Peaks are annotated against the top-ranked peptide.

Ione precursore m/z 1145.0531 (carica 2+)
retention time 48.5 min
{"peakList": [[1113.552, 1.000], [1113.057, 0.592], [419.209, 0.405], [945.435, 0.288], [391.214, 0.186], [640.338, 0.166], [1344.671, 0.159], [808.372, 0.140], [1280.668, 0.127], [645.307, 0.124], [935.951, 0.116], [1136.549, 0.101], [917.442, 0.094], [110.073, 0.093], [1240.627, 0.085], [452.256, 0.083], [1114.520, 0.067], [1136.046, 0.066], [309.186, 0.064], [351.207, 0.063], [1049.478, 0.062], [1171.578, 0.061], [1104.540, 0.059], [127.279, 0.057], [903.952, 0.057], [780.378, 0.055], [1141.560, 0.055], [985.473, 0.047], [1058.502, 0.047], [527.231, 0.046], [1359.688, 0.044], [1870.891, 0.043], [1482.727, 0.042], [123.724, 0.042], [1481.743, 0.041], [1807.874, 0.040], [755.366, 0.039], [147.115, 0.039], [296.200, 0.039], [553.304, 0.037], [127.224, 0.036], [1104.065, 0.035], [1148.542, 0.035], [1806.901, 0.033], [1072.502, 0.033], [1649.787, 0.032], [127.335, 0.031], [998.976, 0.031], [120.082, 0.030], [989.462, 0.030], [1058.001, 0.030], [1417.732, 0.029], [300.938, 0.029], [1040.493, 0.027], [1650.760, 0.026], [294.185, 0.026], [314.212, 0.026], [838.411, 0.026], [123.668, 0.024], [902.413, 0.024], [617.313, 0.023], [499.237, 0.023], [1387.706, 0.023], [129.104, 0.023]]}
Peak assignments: y1 +K = 147.12, y2 +F = 294.19, y3 +G = 351.21, y4 +T = 452.26, y5 +T = 553.30, y6 +S = 640.34, y7 +D = 755.37, y8 +M[+15.9949] = 902.41, y9 +F = 1049.48, y10 +V = 1148.54, y12 +PV = 1344.67, y16 = 1870.89, y16^2+ = 935.95, b4 = 419.21, b6 +PE = 645.31, b7 +Y = 808.37, b8 +H = 945.44, b10 +PV = 1141.56, b11 +V = 1240.63, b12 +F = 1387.71, y1-H2O = 129.10, y8-CH4SO = 838.41, y9-CH4SO = 985.47, y12-CH4SO = 1280.67, y13-CH4SO = 1417.73, y16-CH4SO = 1806.90, y16-CH4SO^2+ = 903.95, b5-NH3 = 499.24, b18-H2O^2+ = 989.46, a4 = 391.21, a6 = 617.31, a7 = 780.38, a8 = 917.44, prec-CH4SO^2+ = 1113.06, prec-H2O^2+ = 1136.05, internal PVV = 296.20, internal HPEY = 527.23, Imm-H = 110.07, Imm-F = 120.08, prec-CH4SO^2+ isotope = 1113.55, prec-H2O^2+ isotope = 1136.55
Proposed peptide: [-17.0265]-QGIHPEYHPVVFM[+15.9949]DSTTGFK
Match confidence: 0.99
Monoisotopic mass: 2288.0572 Da
Error: +15.0 ppm
Cleavages seen: 14 of 19
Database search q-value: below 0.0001
Observed mass: 2288.092 Da
Order not shown by the fragments: Q1-H4, P5-E6, P9-V10

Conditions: The sample: material: bacterial cells; medium: meat simulation medium; time: exponential growth phase. Digestion: trypsin. Recorded with HCD fragmentation (instrument: Q Exactive HF-X).